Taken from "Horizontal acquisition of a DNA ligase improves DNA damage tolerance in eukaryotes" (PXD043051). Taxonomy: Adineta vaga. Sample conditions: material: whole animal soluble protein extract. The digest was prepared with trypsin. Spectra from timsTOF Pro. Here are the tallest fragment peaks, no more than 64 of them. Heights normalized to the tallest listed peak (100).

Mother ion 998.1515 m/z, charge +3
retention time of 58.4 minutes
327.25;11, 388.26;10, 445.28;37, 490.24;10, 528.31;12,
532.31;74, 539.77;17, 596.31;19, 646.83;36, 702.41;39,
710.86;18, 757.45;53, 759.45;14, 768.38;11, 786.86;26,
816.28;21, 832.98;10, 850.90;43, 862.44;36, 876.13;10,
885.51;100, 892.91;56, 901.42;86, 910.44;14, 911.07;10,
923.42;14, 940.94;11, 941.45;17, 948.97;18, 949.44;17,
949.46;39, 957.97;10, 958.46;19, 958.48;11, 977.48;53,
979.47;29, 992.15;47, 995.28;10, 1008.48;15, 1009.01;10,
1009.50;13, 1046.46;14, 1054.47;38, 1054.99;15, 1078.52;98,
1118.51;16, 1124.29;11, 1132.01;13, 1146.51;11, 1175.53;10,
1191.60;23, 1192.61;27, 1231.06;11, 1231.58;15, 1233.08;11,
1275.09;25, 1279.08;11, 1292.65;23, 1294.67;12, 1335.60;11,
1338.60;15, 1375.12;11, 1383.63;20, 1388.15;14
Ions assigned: none made
Peptide call: no reliable match
Measured neutral mass: 2991.433 Da